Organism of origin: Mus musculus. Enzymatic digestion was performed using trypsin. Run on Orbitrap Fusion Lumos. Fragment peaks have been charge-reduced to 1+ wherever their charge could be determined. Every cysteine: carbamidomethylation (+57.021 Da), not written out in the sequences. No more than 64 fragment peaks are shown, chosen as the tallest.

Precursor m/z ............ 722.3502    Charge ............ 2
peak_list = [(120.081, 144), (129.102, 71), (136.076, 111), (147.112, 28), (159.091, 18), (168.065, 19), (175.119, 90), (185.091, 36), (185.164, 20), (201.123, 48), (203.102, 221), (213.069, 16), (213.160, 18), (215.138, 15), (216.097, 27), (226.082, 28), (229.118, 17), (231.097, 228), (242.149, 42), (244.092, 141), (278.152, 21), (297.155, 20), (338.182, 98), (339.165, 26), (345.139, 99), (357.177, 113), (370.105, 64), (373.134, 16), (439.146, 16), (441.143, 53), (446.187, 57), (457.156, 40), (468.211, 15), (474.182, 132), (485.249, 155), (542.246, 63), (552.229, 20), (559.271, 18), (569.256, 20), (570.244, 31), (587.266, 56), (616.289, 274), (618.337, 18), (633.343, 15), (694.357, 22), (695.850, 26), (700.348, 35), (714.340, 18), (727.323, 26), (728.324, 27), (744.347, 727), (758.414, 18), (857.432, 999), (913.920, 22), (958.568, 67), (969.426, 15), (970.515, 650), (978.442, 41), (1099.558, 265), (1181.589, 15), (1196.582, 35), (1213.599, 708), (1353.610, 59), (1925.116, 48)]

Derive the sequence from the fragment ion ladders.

Precursor (2+) at m/z 722.3502: neutral mass 1442.686 Da.

The y-ion series, read from the C-terminus, with a start of 19.018 (water plus a proton):
y1 175.119: +156.101 = R
y2 338.182: +163.063 = Y
y3 485.249: +147.067 = F
y4 616.289: +131.040 = M
y5 744.347: +128.058 = Q
y6 857.432: +113.085 = L/I
y7 970.515: +113.083 = L/I
y8 1099.558: +129.043 = E
y9 1213.599: +114.041 = N
Delta (MH+ - last y): 230.09 = perhaps E + T, or M + V (order unknown)

b series (read from the N-terminus; start 1.007, a proton):
b2 231.097: +230.090 = perhaps E + T, or M + V (order unknown)
b3 345.139: +114.042 = N
b4 474.182: +129.043 = E
b5 587.266: +113.084 = L/I
b6 700.348: +113.082 = L/I

That gives [230.090 Da]NELLQMFYR; these steps do not settle the rest. I and L are not distinguished.

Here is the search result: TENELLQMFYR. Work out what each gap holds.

230.090: TE, 230.090 by calculation
Calculated mass 1442.686 Da; observed 1442.686 Da.

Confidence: confident
Ion assignments: 175.119: y1; 338.182: y2; 485.249: y3; 616.289: y4; 744.347: y5; 857.432: y6; 970.515: y7; 1099.558: y8; 1213.599: y9; 231.097: b2; 345.139: b3; 474.182: b4; 587.266: b5; 700.348: b6; 727.323: y5-NH3; 1196.582: y9-NH3; 457.156: b4-NH3; 569.256: b5-H2O; 570.244: b5-NH3; 203.102: a2; 446.187: a4; 559.271: a5; 216.097: int. EN-CO; 226.082: int. EN-H2O; 242.149: int. LQ; 244.092: int. EN; 339.165: int. NEL-H2O; 357.177: int. NEL; 373.134: int. ENE; 120.081: imm. F; 136.076: imm. Y